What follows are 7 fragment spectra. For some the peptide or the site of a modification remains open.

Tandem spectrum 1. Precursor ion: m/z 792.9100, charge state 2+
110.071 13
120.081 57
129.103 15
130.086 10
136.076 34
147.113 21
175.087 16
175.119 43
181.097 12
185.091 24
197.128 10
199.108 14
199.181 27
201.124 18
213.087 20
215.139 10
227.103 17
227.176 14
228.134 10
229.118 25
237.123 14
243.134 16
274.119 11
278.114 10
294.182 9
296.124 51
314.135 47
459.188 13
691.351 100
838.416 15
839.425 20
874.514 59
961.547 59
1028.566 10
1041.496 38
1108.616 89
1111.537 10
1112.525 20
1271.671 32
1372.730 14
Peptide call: DPTYFSPVLNYLR, 99%
Monoisotopic mass: 1583.7984 Da
Explained intensity: 57%
Cleavages seen: 6 of 12
Annotation:
120.081  immonium F
136.076  immonium Y
175.119  y_1
181.097  int PT-H2O
185.091  a_2
197.128  int PV
199.108  int PT
213.087  b_2
228.134  int LN
278.114  int NY
296.124  b_3-H2O
314.135  b_3
459.188  b_4-H2O
874.514  y_7
961.547  y_8
1108.616  y_9
1271.671  y_10
1372.730  y_11

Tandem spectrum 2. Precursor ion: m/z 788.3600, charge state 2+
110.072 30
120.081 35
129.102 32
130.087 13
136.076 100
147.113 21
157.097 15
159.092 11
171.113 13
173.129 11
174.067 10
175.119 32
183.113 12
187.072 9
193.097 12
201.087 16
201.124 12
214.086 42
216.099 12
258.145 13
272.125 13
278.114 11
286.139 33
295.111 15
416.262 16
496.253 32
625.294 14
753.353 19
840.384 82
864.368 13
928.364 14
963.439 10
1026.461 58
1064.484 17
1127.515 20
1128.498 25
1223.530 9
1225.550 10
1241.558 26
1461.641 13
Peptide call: IGYNTWSQEGTYR at M+1, 90%
Monoisotopic mass: 1573.7161 Da
Explained intensity: 50%
Cleavages seen: 10 of 12
Annotation:
136.076  immonium Y
159.092  immonium W
171.113  b_2
175.119  y_1
187.072  int EG
216.099  int NT
278.114  int YN
496.253  y_4
625.294  y_5
753.353  y_6
840.384  y_7
1026.461  y_8
1127.515  y_9
1241.558  y_10
1461.641  y_12

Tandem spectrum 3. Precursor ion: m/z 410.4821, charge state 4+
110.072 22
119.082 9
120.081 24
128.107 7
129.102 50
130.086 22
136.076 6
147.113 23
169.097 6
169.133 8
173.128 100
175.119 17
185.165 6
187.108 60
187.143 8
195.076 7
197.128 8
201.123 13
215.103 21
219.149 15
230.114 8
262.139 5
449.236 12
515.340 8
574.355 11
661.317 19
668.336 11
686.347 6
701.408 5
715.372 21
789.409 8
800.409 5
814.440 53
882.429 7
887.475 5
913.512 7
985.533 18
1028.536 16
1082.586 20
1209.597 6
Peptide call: TQM[Oxidation]AVRPPVAATHIK at M+3, 50% or LSEKVSEFAQFLLK, 15%
Annotation, assuming the first:
110.072  immonium H
129.102  y_1-H2O
130.086  y_1-NH3
147.113  y_1
230.114  b_2
449.236  b_8²⁺
800.409  b_7

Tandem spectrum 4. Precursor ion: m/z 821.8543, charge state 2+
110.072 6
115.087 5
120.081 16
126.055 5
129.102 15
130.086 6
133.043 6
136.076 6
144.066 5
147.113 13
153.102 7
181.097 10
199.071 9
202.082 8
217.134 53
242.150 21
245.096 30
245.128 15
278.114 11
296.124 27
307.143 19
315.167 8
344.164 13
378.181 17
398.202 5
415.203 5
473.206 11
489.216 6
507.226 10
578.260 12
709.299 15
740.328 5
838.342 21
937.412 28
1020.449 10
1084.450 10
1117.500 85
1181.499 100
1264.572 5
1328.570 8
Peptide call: ESPFPM[Oxidation]VEMAEAC[Carbamidomethyl]K at M+1, 99%
Monoisotopic mass: 1640.6885 Da
Explained intensity: 84%
Cleavages seen: 11 of 13
Annotation:
120.081  immonium F
129.102  y_1-H2O
130.086  y_1-NH3
133.043  immonium C(cam)
147.113  y_1
199.071  b_2-H2O
217.134  int PF-CO
245.096  int PM[Oxidation]
245.128  int PF
296.124  b_3-H2O
307.143  y_2
344.164  int PM[Oxidation]V
378.181  y_3
473.206  int PM[Oxidation]VE
489.216  y_4-H2O
507.226  y_4
578.260  y_5
709.299  y_6
838.342  y_7
937.412  y_8
1020.449  y_9-CH4SO
1084.450  y_9
1117.500  y_10-CH4SO
1181.499  y_10
1264.572  y_11-CH4SO
1328.570  y_11

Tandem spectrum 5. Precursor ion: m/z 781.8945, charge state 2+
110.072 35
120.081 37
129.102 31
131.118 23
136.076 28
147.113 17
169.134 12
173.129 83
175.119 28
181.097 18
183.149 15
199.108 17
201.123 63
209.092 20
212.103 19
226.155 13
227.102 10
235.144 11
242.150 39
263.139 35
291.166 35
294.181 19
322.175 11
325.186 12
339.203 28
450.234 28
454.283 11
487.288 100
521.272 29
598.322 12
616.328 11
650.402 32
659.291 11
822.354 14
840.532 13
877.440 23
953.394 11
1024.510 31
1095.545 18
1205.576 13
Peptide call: EPIQAFAW[Trp->Kynurenin]EPVGSK, 90%
Monoisotopic mass: 1561.7777 Da
Explained intensity: 49%
Cleavages seen: 8 of 13
Protein: Eukaryotic translation initiation factor 3 subunit B (LOC118264488, A0A2H1VIP1)
Position in protein: 448-461
Annotation:
120.081  immonium F
129.102  y_1-H2O
147.113  y_1
199.108  a_2
209.092  b_2-H2O
227.102  b_2
242.150  int IQ
291.166  y_3
322.175  b_3-H2O
339.203  int PIQ
450.234  b_4-H2O
487.288  y_5
521.272  b_5-H2O
598.322  y_6-H2O
616.328  y_6
877.440  y_8
1024.510  y_9
1095.545  y_10

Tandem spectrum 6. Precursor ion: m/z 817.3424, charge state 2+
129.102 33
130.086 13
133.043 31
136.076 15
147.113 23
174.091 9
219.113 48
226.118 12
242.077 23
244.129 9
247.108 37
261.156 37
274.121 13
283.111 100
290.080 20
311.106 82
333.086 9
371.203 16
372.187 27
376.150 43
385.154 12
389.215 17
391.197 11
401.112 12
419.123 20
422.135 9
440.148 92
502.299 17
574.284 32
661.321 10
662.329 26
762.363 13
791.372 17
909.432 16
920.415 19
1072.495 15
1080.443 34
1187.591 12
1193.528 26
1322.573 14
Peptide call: M[Oxidation]YELC[Carbamidomethyl]EEC[Carbamidomethyl]LQNK at M+1, 99%
Monoisotopic mass: 1631.6630 Da
Explained intensity: 78%
Cleavages seen: 10 of 11
Protein: Ubiquitin-protein ligase E3A (LOC118263371, A0A2H1VIH1)
Position in protein: 188-199
Annotation:
129.102  y_1-H2O
130.086  y_1-NH3
133.043  immonium C(cam)
136.076  immonium Y
147.113  y_1
244.129  y_2-NH3
247.108  b_2-CH4SO
261.156  y_2
274.121  int LC[Carbamidomethyl]
283.111  a_2
290.080  int C[Carbamidomethyl]E
311.106  b_2
371.203  y_3-H2O
372.187  y_3-NH3
376.150  b_3-CH4SO
389.215  y_3
401.112  int C[Carbamidomethyl]EE-H2O
419.123  int C[Carbamidomethyl]EE
422.135  b_3-H2O
440.148  b_3
502.299  y_4
662.329  y_5
791.372  y_6
920.415  y_7
1080.443  y_8
1193.528  y_9
1322.573  y_10

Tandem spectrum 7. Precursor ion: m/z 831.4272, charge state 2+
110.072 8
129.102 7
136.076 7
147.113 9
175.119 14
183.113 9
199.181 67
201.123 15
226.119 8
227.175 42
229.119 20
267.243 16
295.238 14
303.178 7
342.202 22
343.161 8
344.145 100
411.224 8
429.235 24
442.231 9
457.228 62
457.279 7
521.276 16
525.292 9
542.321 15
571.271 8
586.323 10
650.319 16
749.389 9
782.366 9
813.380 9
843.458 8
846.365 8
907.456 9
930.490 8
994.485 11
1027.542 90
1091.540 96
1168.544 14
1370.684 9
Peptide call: ILDDLPSSAVEM[Oxidation]QVK at M+1, 99%
Monoisotopic mass: 1659.8389 Da
Explained intensity: 81%
Cleavages seen: 10 of 14
Annotation:
129.102  y_1-H2O
147.113  y_1
199.181  a_2
201.123  int LD-CO
227.175  b_2
229.119  int LD
342.202  b_3
343.161  int PSSA
344.145  int LDD
429.235  a_4
442.231  int PSSAV
457.228  b_4
457.279  y_4-CH4SO
521.276  y_4
571.271  int PSSAVE
586.323  y_5-CH4SO
650.319  y_5
749.389  y_6
843.458  y_8-CH4SO
907.456  y_8
930.490  y_9-CH4SO
994.485  y_9
1027.542  y_10-CH4SO
1091.540  y_10
1370.684  y_13-CH4SO

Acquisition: The study covers Spodoptera frugiperda and Trichoplusia ni. Proteins were cut into peptides with trypsin. Peaks come from MaxQuant's processed lists, in which most multiply charged fragments are given as 1+.